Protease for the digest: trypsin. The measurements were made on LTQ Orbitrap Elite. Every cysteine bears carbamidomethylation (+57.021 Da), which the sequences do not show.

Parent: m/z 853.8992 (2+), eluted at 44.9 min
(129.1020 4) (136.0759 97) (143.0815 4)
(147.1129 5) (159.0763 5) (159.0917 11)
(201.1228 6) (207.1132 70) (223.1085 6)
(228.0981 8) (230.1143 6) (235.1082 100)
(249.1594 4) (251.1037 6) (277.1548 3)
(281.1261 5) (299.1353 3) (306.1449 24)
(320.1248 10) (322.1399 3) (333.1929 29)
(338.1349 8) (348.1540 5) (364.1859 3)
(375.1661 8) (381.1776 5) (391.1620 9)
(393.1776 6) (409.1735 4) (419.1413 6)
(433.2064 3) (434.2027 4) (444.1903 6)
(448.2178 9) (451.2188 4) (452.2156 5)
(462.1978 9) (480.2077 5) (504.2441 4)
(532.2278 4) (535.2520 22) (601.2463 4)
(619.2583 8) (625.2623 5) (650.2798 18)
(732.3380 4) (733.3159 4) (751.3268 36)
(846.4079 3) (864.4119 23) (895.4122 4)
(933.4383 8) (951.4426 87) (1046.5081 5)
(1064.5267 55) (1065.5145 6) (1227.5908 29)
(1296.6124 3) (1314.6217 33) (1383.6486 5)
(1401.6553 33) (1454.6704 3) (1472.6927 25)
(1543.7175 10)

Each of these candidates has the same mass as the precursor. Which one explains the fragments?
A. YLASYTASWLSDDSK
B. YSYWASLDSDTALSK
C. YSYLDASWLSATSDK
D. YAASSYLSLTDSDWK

D

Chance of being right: 99%
Peaks accounted for:
- b(2), 235.11
- imm. Y, 136.08
- y(8), 951.44
- a(2), 207.11
- y(9), 1064.53
- y(6), 751.33
- y(11), 1314.62
- y(12), 1401.66
- y(2), 333.19
- y(10), 1227.59
- y(13), 1472.69
- b(3), 306.14
- y(7), 864.41
- y(4), 535.25
- y(5), 650.28
- imm. W, 159.09
- y(14), 1543.72
- int. SSY-H2O, 320.12
- y(3), 448.22
- b(5)-H2O, 462.20
- int. SSY, 338.13
- b(4)-H2O, 375.17
- y(8)-H2O, 933.44
- int. SY, 251.10
- int. LS, 201.12
- int. SY-CO, 223.11
- int. TDSD, 419.14
- b(4), 393.18
- int. AAS, 230.11
- int. AS, 159.08
- y(1), 147.11
- y(9)-H2O, 1046.51
- b(5), 480.21
- y(12)-H2O, 1383.65
- b(6)-H2O, 625.26
- a(5), 452.22
- int. AA, 143.08
- int. ASSY, 409.17
- int. SSYL, 451.22
- y(1)-H2O, 129.10
- int. YL-CO, 249.16
- y(6)-H2O, 733.32
- y(11)-H2O, 1296.61
- int. SYL, 364.19
- y(13)-H2O, 1454.67
- y(7)-H2O, 846.41
- int. YL, 277.15